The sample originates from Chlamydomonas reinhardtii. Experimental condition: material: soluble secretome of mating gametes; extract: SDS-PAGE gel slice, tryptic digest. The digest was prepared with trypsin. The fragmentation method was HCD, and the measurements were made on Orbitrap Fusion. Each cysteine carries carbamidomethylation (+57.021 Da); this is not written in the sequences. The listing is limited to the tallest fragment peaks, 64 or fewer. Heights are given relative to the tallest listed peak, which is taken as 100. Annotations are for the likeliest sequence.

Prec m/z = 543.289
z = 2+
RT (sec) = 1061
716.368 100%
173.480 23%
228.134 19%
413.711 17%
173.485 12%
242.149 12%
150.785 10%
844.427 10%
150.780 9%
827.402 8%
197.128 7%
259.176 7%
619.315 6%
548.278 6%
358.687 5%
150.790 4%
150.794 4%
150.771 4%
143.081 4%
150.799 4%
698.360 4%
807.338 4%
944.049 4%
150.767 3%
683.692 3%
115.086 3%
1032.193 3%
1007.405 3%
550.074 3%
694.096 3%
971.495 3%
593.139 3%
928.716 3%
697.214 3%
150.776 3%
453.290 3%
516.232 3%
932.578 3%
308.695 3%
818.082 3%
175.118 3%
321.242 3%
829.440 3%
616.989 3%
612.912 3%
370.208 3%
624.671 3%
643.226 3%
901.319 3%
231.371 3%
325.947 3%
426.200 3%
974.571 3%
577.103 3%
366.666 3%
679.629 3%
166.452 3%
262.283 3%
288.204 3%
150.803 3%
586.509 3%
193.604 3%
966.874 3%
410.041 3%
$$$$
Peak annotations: 175.118 y1; 548.278 y5; 619.315 y6; 716.368 y7; 358.687 y7^2; 844.427 y8; 143.081 b2; 242.149 b3; 370.208 b4; 698.360 y7-H2O; 827.402 y8-NH3; 413.711 y8-H2O^2; 115.086 a2; 228.134 int. VQ
Sequences that fit:
  AAVQPASANTR (prob. 99%)
Mods: none
Matched intensity: 49%
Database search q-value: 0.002
From protein: chorismate mutase (CHLRE_03g155200v5, A8J7L1)
Taxon: Chlamydomonas reinhardtii
Precursor neutral mass: 1084.563 Da
Order taken from the database: S7-T10